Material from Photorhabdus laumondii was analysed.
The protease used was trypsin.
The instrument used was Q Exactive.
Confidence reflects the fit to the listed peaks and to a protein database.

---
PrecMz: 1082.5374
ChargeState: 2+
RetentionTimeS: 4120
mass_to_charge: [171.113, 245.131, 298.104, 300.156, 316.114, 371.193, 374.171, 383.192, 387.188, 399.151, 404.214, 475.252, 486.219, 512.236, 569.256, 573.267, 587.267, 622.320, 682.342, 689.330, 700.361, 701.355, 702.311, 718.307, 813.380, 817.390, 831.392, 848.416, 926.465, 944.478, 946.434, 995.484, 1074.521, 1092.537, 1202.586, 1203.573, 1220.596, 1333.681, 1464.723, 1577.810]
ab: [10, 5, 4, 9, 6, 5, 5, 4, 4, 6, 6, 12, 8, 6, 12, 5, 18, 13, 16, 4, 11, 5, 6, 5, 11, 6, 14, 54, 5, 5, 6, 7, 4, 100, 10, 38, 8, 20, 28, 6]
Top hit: GIEADTIMLQPFPEFAQEK, 99%
Elemental formula: C98H150N22O31S; Monoisotopic mass: 2163.0558 Da; Error: +2.1 ppm; Explained intensity: 90%; Source protein: Valine--tRNA ligase (valS, Q7MZ25); Protein positions: 784-802; Order not shown by the fragments: G1-I2, P13-E14, Q17-K19
Peak labels:
404.214 → y3
475.252 → y4
622.320 → y5
848.416 → y7
995.484 → y8
1092.537 → y9
1220.596 → y10
1333.681 → y11
1464.723 → y12
1577.810 → y13
171.113 → b2
300.156 → b3
371.193 → b4
486.219 → b5
587.267 → b6
831.392 → b8
944.478 → b9
387.188 → y3-17
1074.521 → y9-18
1202.586 → y10-18
1203.573 → y10-17
569.256 → b6-18
682.342 → b7-18
813.380 → b8-18
926.465 → b9-18
245.131 → int. IM
298.104 → int. EAD-18
316.114 → int. EAD
374.171 → int. FPE
573.267 → int. PEFAQ
689.330 → int. PFPEFA
702.311 → int. PEFAQE